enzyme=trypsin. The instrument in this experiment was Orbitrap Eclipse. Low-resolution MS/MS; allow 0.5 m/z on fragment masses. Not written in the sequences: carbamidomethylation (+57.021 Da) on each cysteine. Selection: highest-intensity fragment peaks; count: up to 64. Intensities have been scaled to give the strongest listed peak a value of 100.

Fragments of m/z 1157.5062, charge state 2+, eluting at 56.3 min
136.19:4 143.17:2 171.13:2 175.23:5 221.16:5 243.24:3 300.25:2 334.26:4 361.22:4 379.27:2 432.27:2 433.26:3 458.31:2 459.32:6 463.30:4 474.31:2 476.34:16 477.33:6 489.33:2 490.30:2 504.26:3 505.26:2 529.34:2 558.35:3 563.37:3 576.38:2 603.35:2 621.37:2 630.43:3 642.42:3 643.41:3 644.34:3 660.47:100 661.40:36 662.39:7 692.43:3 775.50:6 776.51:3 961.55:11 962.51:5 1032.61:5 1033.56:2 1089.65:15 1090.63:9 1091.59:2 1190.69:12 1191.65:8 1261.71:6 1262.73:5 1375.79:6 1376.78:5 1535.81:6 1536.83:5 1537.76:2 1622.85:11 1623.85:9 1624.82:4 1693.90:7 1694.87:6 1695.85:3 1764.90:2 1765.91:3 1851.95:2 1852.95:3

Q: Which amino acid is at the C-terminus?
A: Arginine, i.e. R.

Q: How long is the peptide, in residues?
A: Peptide length = 23 residues.

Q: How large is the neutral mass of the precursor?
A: From (m/z − 1.00728) × 2 we get 2312.998 Da.

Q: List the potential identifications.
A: YGLESAASCNATGAGEDPSPGFR [very strong]

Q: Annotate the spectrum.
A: y1+ +R (175.23), y3+ +GF (379.27), y4+ +P (476.34), y5+ +S (563.37), y6+ +P (660.47), y7+ +D (775.50), y9+ +GE (961.55), y10+ +A (1032.61), y11+ +G (1089.65), y12+ +T (1190.69), y13+ +A (1261.71), y14+ +N (1375.79), y15+ +C (1535.81), y16+ +S (1622.85), y17+ +A (1693.90), y18+ +A (1764.90), y19+ +S (1851.95), b2+ +YG (221.16), b3+ +L (334.26), b4+ +E (463.30), b6+ +SA (621.37), b7+ +A (692.43), y4-H2O+ (458.31), y4-NH3+ (459.32), y6-H2O+ (642.42), y6-NH3+ (643.41), b6-H2O+ (603.35), y4+ isotope (477.33), y6+ isotope (661.40), y7+ isotope (776.51), y9+ isotope (962.51), y10+ isotope (1033.56), y11+ isotope (1090.63), y12+ isotope (1191.65), y13+ isotope (1262.73), y14+ isotope (1376.78), y15+ isotope (1536.83), y16+ isotope (1623.85), y17+ isotope (1694.87), y18+ isotope (1765.91), y19+ isotope (1852.95)

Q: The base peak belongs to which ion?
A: The peak at m/z 660.47 comes from y6+, that is, the last 6 residues (PSPGFR), charge 1+.

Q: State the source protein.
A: Uncharacterized protein (TGME49_224700, S8F0H4), residues 581 to 603.

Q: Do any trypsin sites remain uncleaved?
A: No.

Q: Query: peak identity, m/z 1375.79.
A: It is y14+ at m/z 1375.79: the last 14 residues (NATGAGEDPSPGFR), charge 1+.